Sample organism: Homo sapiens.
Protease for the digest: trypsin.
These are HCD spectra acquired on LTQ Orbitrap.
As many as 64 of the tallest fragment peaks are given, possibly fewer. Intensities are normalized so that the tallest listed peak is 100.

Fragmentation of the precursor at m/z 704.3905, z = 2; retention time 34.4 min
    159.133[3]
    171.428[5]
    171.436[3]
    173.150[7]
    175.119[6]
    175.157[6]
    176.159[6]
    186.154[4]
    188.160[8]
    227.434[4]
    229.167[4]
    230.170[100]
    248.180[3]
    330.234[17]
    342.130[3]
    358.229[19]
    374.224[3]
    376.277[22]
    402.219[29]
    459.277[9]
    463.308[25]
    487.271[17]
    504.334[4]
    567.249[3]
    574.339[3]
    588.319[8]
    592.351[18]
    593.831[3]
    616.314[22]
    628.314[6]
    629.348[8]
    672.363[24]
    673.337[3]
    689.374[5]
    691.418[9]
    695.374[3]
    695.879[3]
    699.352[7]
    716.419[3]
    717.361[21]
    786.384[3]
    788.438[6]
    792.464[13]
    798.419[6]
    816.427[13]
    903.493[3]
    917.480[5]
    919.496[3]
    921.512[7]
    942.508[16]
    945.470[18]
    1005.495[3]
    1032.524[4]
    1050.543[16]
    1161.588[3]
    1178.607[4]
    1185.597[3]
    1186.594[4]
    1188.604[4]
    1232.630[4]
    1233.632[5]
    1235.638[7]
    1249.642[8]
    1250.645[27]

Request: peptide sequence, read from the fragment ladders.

The neutral mass is 1406.766 Da for the 2+ precursor at m/z 704.3905.

y series (read from the C-terminus; start 19.018, water plus a proton):
y1 376.277: +357.259 = K(+229.16)
y2 463.308: +87.031 = S
y3 592.351: +129.043 = E
y4 691.418: +99.067 = V
y5 792.464: +101.046 = T
y6 921.512: +129.048 = E
y7 1050.543: +129.031 = E
Last y -> MH+ (whole peptide): 357.23 = Q with the terminal +229.16

b series, N-terminal end first, starting from the mass of a proton (1.007):
b1 358.229: +357.222 = Q with the terminal +229.16
b2 487.271: +129.042 = E
b3 616.314: +129.043 = E
b4 717.361: +101.047 = T
b5 816.427: +99.066 = V
b6 945.470: +129.043 = E
What is left from the last b ion to MH+ less water: 444.29 = tentatively K(+229.16) + S, order unknown

Assigned peptide [+229.1629]-QEETVESK[+229.1629], theoretical mass 1406.766 Da.

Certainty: 99%
Fragment matches: 230.170 tag ion; 330.234 a1; 358.229 b1; 376.277 y1; 459.277 a2; 463.308 y2; 487.271 b2; 574.339 y3-H2O; 588.319 a3; 592.351 y3; 616.314 b3; 691.418 y4; 695.879 p-NH3++; 699.352 b4-H2O; 717.361 b4; 788.438 a5; 792.464 y5; 798.419 b5-H2O; 816.427 b5; 903.493 y6-H2O; 917.480 a6; 921.512 y6; 945.470 b6; 1050.543 y7